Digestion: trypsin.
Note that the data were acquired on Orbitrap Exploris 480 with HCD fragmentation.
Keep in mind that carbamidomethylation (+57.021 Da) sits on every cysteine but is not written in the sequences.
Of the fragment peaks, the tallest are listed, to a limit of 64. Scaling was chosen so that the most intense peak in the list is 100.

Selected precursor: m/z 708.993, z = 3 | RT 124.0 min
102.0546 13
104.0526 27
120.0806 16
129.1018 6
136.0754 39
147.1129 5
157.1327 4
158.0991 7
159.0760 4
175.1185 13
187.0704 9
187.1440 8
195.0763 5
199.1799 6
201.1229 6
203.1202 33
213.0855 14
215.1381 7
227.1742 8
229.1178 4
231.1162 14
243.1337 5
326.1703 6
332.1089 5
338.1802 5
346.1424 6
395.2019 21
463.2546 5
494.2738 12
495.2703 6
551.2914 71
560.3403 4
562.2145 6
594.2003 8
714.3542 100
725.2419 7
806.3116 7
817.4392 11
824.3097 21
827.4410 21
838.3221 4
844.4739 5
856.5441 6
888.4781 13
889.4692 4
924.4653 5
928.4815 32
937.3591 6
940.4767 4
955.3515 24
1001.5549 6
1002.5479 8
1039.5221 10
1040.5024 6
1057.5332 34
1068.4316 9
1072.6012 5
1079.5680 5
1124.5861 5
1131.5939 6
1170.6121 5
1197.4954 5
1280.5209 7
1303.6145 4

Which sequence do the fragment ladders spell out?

The neutral mass calculated from the precursor m/z 708.993 and charge 3+ is 2123.957 Da.

y ladder (C-terminus first), start = water + proton (19.018):
y1 175.1185: +156.1007 = R
y2 338.1802: +163.0617 = Y
y3 395.2019: +57.0217 = G
y4 494.2738: +99.0719 = V
y5 551.2914: +57.0176 = G
y6 714.3542: +163.0628 = Y
y7 827.4410: +113.0868 = L/I
y8 928.4815: +101.0405 = T
y9 1057.5332: +129.0517 = E
y10 1170.6121: +113.0789 = L/I
Interval from the last y ion to the full peptide (MH+): 954.35 = an unresolved gap

Series: b; read from: N-terminus; start: a proton (1.007):
b2 231.1162: +230.1089 = tentatively E + T, or M + V, order unknown
b3 346.1424: +115.0262 = D
b5 562.2145: +216.0721 = tentatively D + T, or E + S, order unknown
b7 824.3097: +262.0952 = tentatively D + F, or M + M, order unknown
b8 955.3515: +131.0418 = M
b9 1068.4316: +113.0801 = L/I

The steps fix <230.1089>D<216.0721><262.0952>MLETLYGVGYR, where a mass stands for residues that they leave open. L stands for leucine or isoleucine, which have the same mass.

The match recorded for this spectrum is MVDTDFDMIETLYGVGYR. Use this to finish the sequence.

MV accounts for the 230.1089 gap (calc. 230.109).
TD accounts for the 216.0721 gap (calc. 216.075).
FD accounts for the 262.0952 gap (calc. 262.095).
Total: 2123.954 Da calculated, 2123.957 Da from the precursor.

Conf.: almost certain, 99%
Peak identities: y1 +R (175.1185); y2 +Y (338.1802); y3 +G (395.2019); y4 +V (494.2738); y5 +G (551.2914); y6 +Y (714.3542); y7 +L (827.4410); y8 +T (928.4815); y9 +E (1057.5332); y10 +I (1170.6121); b2 +MV (231.1162); b3 +D (346.1424); b5 +TD (562.2145); b7 +FD (824.3097); b8 +M (955.3515); b9 +I (1068.4316); b10 +E (1197.4954); y9-H2O (1039.5221); y9-NH3 (1040.5024); b7-H2O (806.3116); b11-H2O (1280.5209); a2 (203.1202); int TL-CO (187.1440); int TL (215.1381); int IE (243.1337); int DTD (332.1089); immonium E (102.0546); immonium M (104.0526); immonium F (120.0806); immonium Y (136.0754)
Probably co-isolated: ISPSGADGLAALALADAAVQSVK, charge 3, m/z 709.05; its peaks: y1 (147.1129); b2 (201.1229); y5 (560.3403); y8 (817.4392); y9 (888.4781); b11 (940.4767); y10 (1001.5549); y11 (1072.6012); b13 (1124.5861)